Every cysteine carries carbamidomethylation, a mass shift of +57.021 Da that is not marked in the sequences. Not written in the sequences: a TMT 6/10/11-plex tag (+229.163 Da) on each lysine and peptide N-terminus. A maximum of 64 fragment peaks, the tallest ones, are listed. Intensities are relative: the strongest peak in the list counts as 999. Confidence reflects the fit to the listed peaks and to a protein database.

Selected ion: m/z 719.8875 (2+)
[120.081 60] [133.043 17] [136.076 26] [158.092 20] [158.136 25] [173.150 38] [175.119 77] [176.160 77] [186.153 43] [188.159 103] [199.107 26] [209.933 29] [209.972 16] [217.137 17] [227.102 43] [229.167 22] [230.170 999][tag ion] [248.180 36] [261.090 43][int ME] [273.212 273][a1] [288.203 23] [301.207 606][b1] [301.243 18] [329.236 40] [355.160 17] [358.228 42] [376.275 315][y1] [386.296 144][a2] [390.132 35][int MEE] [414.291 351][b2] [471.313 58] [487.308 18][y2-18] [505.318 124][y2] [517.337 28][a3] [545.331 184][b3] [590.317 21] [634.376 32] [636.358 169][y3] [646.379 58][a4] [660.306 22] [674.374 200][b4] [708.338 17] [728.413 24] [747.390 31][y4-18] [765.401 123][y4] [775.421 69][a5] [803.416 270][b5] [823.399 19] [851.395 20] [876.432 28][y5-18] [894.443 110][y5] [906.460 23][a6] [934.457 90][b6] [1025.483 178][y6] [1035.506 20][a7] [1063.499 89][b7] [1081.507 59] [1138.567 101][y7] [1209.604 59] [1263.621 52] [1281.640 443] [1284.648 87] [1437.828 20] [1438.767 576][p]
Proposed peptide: AIMEEMEK
Probability: 0.99
PTMs: only the fixed ones
Residues the ladder does not order: none

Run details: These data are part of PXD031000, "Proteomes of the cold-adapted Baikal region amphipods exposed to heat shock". Sample conditions: organism: Eulimnogammarus cyaneus; material: whole body; mixed conditions: heat shock (24.6 °C, 24 h), control 6 °C before and after exposition, pooled reference. Digestion protease: trypsin. Which instrument? Q Exactive. These are deconvoluted peaks, so an ion of higher charge, the precursor included, can appear at its 1+ m/z.